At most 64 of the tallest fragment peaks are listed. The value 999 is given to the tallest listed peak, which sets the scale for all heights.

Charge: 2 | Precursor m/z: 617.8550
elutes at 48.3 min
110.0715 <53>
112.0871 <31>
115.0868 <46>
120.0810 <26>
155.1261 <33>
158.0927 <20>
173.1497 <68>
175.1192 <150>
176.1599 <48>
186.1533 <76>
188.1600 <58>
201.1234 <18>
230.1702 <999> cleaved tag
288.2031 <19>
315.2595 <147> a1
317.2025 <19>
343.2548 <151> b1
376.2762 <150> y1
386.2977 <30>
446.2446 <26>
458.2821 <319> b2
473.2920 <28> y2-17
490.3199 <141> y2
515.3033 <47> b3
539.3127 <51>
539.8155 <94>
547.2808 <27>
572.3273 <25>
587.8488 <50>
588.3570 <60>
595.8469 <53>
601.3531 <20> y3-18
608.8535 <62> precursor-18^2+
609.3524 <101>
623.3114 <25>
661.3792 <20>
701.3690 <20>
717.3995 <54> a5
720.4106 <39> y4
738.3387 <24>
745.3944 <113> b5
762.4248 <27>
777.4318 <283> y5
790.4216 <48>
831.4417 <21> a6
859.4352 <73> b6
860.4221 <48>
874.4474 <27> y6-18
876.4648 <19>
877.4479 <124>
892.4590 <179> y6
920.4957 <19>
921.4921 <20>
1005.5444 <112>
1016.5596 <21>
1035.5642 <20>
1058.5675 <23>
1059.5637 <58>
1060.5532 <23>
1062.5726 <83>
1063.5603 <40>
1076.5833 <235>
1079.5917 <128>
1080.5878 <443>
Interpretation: (+229.16)-LDGTENK(+229.16)
Conf.: 98%
Runners-up: n/a
Theoretical neutral mass: 1233.6971 Da
Mass error: -1.3 ppm
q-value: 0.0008
Source protein: Enolase (Eno, P15007)
Protein positions: 164-170
Taxon: Drosophila melanogaster
Neutral mass: 1233.695 Da

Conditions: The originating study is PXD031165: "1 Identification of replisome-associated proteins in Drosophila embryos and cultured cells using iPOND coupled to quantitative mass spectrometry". organism=Drosophila melanogaster. Sample details: extract: iPOND streptavidin pull-down of EdU-labelled nascent chromatin; multiplexed conditions: EdU pulse and thymidine chase replicates. The peptides come from proteins digested with trypsin. Ion dissociation was performed by HCD.